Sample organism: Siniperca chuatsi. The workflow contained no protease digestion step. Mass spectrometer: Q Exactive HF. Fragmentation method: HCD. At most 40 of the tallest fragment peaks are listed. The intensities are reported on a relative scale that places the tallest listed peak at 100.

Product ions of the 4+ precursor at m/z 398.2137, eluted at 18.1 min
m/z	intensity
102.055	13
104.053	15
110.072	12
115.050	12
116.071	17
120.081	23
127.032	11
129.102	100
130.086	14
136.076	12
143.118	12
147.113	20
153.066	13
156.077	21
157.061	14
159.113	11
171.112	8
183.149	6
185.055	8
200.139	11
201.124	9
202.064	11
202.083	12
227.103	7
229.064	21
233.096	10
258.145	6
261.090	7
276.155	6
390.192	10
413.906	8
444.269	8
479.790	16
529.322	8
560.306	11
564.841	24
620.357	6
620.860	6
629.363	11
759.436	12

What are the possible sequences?
#1 SNMEAVAKAKGNLEK 0.99

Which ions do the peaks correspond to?
* 129.102 = y1-H2O
* 564.841 = y11²⁺
* 147.113 = y1
* 479.790 = y9²⁺
* 104.053 = immonium M
* 130.086 = y1-NH3
* 102.055 = immonium E
* 759.436 = y7
* 202.083 = b2
* 629.363 = y12²⁺
* 560.306 = y5
* 529.322 = y10²⁺
* 444.269 = y8²⁺
* 185.055 = b2-NH3
* 620.860 = y12-H2O²⁺ 13C
* 276.155 = y2
* 258.145 = y2-H2O
* 620.357 = y12-H2O²⁺

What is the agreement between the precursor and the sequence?
By calculation the m/z is 398.2133, which means an error of +0.9 ppm.

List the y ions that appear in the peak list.
y1, y2, y5, y7, y8, y9, y10, y11 and y12.

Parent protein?
Fast skeletal muscle myosin heavy chain isoform 2 (G0YU49), residues 1236 to 1250 (not unique: other genes encoding it, 3).

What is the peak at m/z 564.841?
It is y11²⁺ at m/z 564.841: the last 11 residues (AVAKAKGNLEK), charge 2+.